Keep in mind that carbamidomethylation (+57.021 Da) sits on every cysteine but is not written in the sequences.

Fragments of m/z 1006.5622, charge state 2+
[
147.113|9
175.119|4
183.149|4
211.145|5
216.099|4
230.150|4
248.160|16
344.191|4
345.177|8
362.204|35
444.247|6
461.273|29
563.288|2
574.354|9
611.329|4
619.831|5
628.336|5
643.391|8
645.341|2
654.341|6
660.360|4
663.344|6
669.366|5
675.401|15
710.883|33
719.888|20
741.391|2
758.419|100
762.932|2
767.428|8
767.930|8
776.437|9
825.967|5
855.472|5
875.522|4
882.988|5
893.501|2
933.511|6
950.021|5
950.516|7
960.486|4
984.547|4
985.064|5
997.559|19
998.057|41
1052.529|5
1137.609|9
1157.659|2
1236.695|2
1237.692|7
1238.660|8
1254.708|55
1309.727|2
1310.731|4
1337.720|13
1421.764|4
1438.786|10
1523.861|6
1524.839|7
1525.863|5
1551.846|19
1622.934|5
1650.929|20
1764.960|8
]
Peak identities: 147.113 y(1); 248.160 y(2); 362.204 y(3); 461.273 y(4); 574.354 y(5); 675.401 y(6); 875.522 y(8); 1157.659 y(11); 1254.708 y(12); 950.021 y(17)^2+; 211.145 b(2); 643.391 b(5); 758.419 b(6); 855.472 b(7); 1137.609 b(10); 1238.660 b(11); 619.831 b(11)^2+; 1337.720 b(12); 669.366 b(12)^2+; 1438.786 b(13); 719.888 b(13)^2+; 1551.846 b(14); 776.437 b(14)^2+; 1650.929 b(15); 825.967 b(15)^2+; 1764.960 b(16); 882.988 b(16)^2+; 933.511 b(17)^2+; 230.150 y(2)-H2O; 344.191 y(3)-H2O; 345.177 y(3)-NH3; 444.247 y(4)-NH3; 1236.695 y(12)-H2O; 1237.692 y(12)-NH3; 741.391 b(6)-NH3; 660.360 b(12)-H2O^2+; 710.883 b(13)-H2O^2+; 767.428 b(14)-H2O^2+; 183.149 a(2); 1309.727 a(12); 1523.861 a(14); 1622.934 a(15); 997.559 precursor-H2O^2+; 998.057 precursor-NH3^2+; 216.099 internal NT; 645.341 internal PIYRD; 767.930 b(14)-H2O^2+ M+1; 950.516 y(17)^2+ M+1
Peptide call: LPIYRDPPGQTVTIVNTK
Probability: 99%
PTMs: none
Formula: C91H150N24O27
Calculated monoisotopic mass: 2011.1102 Da
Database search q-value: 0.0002
Measured neutral mass: 2011.110 Da

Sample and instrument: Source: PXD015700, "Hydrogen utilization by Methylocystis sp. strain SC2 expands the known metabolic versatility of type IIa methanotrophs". Sampled organism(s): Methylocystis hydrogenophila. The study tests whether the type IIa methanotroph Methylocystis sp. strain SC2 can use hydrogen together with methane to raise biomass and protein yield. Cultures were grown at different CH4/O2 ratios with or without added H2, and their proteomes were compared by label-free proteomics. Conditions of this sample: strain: SC2; material: cells. The protease here was trypsin. Instrument of acquisition: Q Exactive.